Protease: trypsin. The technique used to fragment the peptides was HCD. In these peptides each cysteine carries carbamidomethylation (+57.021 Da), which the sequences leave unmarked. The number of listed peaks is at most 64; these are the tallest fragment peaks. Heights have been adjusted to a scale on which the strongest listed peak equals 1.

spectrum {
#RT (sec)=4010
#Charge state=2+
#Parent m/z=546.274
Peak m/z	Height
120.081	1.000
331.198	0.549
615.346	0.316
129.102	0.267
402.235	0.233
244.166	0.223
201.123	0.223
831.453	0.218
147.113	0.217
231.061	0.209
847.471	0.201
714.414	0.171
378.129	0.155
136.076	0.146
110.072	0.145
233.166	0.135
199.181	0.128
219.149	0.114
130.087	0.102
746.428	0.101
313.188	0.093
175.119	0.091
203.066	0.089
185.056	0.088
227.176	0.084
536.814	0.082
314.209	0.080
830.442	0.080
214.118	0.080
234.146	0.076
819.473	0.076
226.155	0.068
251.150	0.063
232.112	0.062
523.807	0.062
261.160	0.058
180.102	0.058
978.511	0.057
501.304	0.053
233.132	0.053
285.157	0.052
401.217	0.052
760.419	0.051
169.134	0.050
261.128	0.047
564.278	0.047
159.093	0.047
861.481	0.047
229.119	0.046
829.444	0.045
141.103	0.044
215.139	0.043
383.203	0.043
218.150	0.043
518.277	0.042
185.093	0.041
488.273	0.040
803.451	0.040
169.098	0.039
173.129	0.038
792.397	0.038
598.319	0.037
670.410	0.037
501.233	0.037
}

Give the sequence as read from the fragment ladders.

The precursor has m/z 546.274 and charge 2+, which gives a neutral mass of 1090.533 Da.

The y ions, taken from the C-terminus, build up from water plus a proton (19.018):
y1 147.113: +128.095 = K
y2 234.146: +87.033 = S
y3 331.198: +97.052 = P
y4 402.235: +71.037 = A
y5 501.304: +99.069 = V
y6 615.346: +114.042 = N
y7 714.414: +99.068 = V
y8 861.481: +147.067 = F
What remains between the final y ion and the whole peptide (MH+)? 230.06 = tentatively D + D

Start at 1.007 (a proton) and follow the b series from the N-terminus:
b2 231.061: +230.054 = tentatively D + D
b3 378.129: +147.068 = F

The steps fix [gap 230.054]FVNVAPSK, where a mass stands for residues that they leave open.

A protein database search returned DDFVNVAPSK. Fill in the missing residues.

230.054 Da is DD, whose residues add up to 230.054.
Calculated mass 1090.529 Da; observed 1090.533 Da.

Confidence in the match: 99%
Ions assigned:
mz,ion
120.081,immonium F
129.102,y1-H2O+
130.087,y1-NH3+
141.103,int AP-CO
147.113,y1+
169.098,int AP
185.093,int PS
203.066,a2+
214.118,int VN
231.061,b2+
234.146,y2+
285.157,int NVA
313.188,y3-H2O+
331.198,y3+
378.129,b3+
402.235,y4+
501.304,y5+
598.319,y6-NH3+
615.346,y6+
714.414,y7+
861.481,y8+